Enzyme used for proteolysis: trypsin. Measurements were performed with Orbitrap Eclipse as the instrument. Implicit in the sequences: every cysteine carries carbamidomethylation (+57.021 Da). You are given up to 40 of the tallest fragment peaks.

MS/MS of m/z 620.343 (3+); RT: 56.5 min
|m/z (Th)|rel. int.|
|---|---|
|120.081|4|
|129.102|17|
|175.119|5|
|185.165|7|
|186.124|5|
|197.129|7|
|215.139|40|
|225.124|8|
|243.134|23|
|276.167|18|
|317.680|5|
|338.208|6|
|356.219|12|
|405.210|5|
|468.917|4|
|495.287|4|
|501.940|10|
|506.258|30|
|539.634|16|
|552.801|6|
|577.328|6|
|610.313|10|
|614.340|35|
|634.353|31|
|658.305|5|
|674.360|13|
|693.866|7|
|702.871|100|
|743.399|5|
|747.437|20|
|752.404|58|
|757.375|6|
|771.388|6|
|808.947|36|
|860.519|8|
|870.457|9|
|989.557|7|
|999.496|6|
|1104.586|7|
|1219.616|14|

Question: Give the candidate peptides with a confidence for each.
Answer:
- ELLVGKDDELLKTETR, probability 0.99

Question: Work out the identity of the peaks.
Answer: y12^2+ at 702.87; y13^2+ at 752.40; a2 at 215.14; y14^2+ at 808.95; p-18^3+ at 614.34; y5 at 634.35; y4 at 506.26; b2 at 243.13; y6 at 747.44; y2 at 276.17; y14^3+ at 539.63; y10 at 1219.62; y11^2+ at 674.36; b3 at 356.22; y13^3+ at 501.94; y10^2+ at 610.31; b8 at 870.46; y7 at 860.52; b2-18 at 225.12; y9 at 1104.59; y12-18^2+ at 693.87; y8 at 989.56; b3-18 at 338.21; b9 at 999.50; y15^3+ at 577.33; y9^2+ at 552.80; y5^2+ at 317.68; y3 at 405.21; int. GK at 186.12; y1 at 175.12; y13-18^2+ at 743.40; y8^2+ at 495.29